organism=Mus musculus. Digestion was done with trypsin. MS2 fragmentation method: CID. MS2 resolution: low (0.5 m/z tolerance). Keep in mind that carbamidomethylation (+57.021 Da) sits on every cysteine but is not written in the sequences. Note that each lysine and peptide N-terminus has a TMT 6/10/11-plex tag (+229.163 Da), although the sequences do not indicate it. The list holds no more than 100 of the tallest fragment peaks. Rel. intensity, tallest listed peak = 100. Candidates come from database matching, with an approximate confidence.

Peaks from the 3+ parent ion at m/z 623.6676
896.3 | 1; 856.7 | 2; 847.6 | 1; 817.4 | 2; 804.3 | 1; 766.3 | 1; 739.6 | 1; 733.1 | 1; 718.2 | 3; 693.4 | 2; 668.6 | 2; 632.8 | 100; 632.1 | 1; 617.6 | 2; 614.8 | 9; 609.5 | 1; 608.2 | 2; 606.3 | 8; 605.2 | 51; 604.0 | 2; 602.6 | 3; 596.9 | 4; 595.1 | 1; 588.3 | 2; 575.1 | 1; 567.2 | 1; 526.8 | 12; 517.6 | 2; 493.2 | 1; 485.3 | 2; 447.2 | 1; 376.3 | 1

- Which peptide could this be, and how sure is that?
  1. IFDPDRYQMVISR 99%

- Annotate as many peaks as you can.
  y8 2+ 526.8
b5 817.4
y8-H2O 2+ 517.6
y5 or b3 605.2
y10 2+ or b8 2+ 632.8

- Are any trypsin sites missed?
  Cleavage was missed after R6, for a total of 1.

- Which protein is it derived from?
  EPM2A-interacting protein 1 (Epm2aip1, Q8VEH5), residues 455 to 467.

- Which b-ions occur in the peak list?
  b5.

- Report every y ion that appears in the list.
  y8.